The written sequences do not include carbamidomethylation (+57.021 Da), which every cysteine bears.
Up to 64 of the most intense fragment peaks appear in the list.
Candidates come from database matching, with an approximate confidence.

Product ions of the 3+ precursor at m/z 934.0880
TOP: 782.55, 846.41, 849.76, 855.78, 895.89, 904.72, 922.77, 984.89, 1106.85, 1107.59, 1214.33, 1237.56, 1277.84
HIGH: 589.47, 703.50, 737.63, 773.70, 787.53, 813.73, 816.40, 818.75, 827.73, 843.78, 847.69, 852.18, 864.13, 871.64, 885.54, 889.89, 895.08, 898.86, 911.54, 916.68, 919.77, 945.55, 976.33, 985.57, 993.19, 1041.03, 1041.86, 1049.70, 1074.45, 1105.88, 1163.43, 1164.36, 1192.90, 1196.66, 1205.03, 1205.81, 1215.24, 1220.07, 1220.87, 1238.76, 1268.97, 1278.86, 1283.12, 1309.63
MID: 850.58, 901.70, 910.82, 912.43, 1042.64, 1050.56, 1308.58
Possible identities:
  DKSSHQEVHENNSAYEEIDITHFA (99%)
Modified residues: none | Elemental formula: C119H174N34O45 | Monoisotopic mass: 2799.2372 Da | Precursor mass error: +1.8 ppm | Intensity explained: 34% | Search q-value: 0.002 | Organism: Staphylococcus aureus | Observed mass: 2799.242 Da | Specificity: one end was not made by the enzyme
Peaks accounted for: [(904.72, "b23^3"), (1214.33, "b21^2"), (782.55, "b14^2"), (895.89, "y23^3"), (1237.56, "y10"), (1106.85, "b19^2"), (1049.70, "b18^2"), (703.50, "b12^2 or y6"), (864.13, "b15^2"), (993.19, "b17^2"), (1163.43, "b20^2"), (1074.45, "y9"), (589.47, "b10^2"), (911.54, "b8"), (816.40, "y7"), (945.55, "y8 or y16^2"), (1205.03, "b21-18^2"), (1308.58, "y11"), (912.43, "b8 13C")]

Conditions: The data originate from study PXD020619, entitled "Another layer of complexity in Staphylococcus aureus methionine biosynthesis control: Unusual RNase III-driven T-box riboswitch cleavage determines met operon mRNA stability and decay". The sample originates from Staphylococcus aureus subsp. aureus str. Newman. Conditions of this sample: strain: Newman; material: cells; medium: chemically defined medium without methionine; treatment: methionine addition after methionine deprivation; dose: 10 mM methionine; time: 240 min after methionine addition; method: Orbitrap Elite, label-free. Cleavage enzyme: trypsin. Fragmentation = CID. The fragment scans are low resolution (about ±0.5 m/z).